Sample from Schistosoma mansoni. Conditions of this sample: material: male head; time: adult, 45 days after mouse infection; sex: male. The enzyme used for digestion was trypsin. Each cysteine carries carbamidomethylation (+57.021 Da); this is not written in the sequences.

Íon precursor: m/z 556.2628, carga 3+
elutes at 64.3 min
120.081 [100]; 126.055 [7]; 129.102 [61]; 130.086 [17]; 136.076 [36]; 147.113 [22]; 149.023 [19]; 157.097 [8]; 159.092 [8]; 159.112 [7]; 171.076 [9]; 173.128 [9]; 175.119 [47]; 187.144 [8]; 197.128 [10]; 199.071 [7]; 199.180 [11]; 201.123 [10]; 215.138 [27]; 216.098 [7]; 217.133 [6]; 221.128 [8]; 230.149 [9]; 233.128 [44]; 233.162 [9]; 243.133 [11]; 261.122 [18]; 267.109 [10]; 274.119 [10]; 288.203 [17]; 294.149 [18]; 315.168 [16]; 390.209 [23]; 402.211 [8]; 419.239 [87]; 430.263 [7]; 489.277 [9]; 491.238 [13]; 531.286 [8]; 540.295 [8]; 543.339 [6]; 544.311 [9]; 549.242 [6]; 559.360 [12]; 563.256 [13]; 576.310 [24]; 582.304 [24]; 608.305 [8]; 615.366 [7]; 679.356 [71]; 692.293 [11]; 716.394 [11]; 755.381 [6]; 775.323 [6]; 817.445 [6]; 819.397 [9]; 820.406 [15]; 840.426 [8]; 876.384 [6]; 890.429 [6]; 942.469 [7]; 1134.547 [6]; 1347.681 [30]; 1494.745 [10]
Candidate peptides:
  DGFGRPFAGGESVSQR | very likely
Mods: none; Precursor error: -11.6 ppm; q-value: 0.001; Taxon: Schistosoma mansoni
Annotation: F immonium at 120.081, y1 at 175.119, VSQ internal at 315.168, y3 at 390.209, y4 at 489.277, y5 at 576.310, y8 at 819.397, y9 at 890.429, y11 at 1134.547, y13 at 1347.681, y14 at 1494.745